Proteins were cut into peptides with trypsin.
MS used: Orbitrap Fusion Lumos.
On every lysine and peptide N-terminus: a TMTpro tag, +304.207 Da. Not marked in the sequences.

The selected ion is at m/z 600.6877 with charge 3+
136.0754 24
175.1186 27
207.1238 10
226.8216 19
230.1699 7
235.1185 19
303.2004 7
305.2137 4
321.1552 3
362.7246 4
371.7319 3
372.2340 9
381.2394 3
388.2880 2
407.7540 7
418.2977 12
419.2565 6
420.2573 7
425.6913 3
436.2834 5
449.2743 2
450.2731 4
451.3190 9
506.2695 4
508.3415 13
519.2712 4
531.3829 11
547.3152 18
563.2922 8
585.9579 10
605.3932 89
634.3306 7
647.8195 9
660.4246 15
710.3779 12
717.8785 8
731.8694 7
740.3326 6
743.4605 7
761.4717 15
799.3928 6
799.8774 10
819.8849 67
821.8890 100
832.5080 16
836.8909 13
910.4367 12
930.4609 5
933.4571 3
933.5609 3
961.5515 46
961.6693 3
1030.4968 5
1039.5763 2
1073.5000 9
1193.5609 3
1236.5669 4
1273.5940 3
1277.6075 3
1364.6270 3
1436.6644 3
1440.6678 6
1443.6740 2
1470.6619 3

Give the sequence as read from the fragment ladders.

The 3+ precursor at m/z 600.6877 corresponds to a neutral mass of 1799.041 Da.

Reading the y ions from the C-terminus, with water plus a proton (19.018) as the start:
y1 451.3190: +432.3012 = K(+304.21)
y2 508.3415: +57.0225 = G
y3 605.3932: +97.0517 = P
y 1039.5763: +434.1831 = a gap (residues unknown)
The last y ion falls 760.47 short of MH+, which corresponds to a gap (residues unknown)

Starting from a proton (1.007), the b series reads from the N-terminus:
b1 418.2977: +417.2904 = L/I with the terminal +304.21
b2 531.3829: +113.0852 = L/I
b3 660.4246: +129.0417 = E
b4 761.4717: +101.0471 = T
b5 832.5080: +71.0363 = A
b6 961.5515: +129.0435 = E

The complement of y 605.3932 lies 234.11 from b 961.5515: possibly A + Y, or F + S, or H + P

What the steps support is LLETAE{234.11}PGK; they leave the rest open. Each L may be isoleucine.

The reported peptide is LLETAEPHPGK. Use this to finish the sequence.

Gap 234.11 -> PH (234.112)
Total: 1799.044 Da calculated, 1799.041 Da from the precursor.

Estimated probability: 99%
Fragment ions:
m/z 451.32: y1
m/z 508.34: y2
m/z 605.39: y3
m/z 303.20: y3++
m/z 371.73: y4++
m/z 420.26: y5++
m/z 1039.58: y7
m/z 418.30: b1
m/z 531.38: b2
m/z 660.42: b3
m/z 761.47: b4
m/z 832.51: b5
m/z 961.55: b6
m/z 743.46: b4-H2O
m/z 933.56: a6
m/z 305.21: whole tag